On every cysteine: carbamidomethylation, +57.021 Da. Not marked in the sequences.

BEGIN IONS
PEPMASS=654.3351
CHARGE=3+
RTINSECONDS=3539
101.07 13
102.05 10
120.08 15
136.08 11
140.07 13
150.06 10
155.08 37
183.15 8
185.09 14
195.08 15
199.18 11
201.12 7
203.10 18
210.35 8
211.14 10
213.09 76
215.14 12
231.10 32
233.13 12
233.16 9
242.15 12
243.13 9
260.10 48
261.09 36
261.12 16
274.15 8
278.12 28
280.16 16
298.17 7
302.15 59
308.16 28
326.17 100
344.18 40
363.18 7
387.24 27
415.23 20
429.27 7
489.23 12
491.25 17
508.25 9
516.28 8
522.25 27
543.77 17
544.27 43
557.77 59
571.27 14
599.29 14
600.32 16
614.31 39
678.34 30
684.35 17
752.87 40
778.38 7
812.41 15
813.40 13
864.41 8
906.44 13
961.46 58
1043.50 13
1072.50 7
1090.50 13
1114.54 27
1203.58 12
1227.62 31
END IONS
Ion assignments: 101.07: Imm-Q, 102.05: a1, 120.08: Imm-F, 150.06: y1, 203.10: a2, 213.09: b2-H2O, 231.10: b2, 260.10: y2-H2O, 261.09: y2-NH3, 278.12: y2, 302.15: int. PGF, 326.17: b3-H2O, 344.18: b3, 363.18: int. PHQ, 415.23: int. LPGF, 544.27: int. PGFIE, 571.27: int. PHQHA, 599.29: y5, 684.35: int. PHQHAI, 752.87: y13 2+, 864.41: y7, 961.46: y8, 1072.50: y9-H2O, 1090.50: y9, 1203.58: y10
Top candidate: ETLLPGFIEPHQHAIQM
P(correct): 0.99
Calculated mass: 1959.9877 Da
Bond coverage: 10 of 16
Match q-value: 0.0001
From protein: Protein LONG AFTER FAR-RED 3-like (LOC116297822, A0A6P8I2F3)
Neutral mass: 1959.983 Da

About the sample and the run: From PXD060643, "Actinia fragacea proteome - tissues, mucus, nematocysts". Species: Actinia fragacea. Experimental condition: extract: SDT buffer protein extract, trypsin digest. Protease for the digest: trypsin. Fragment spectra were generated by HCD and measured on Q Exactive HF.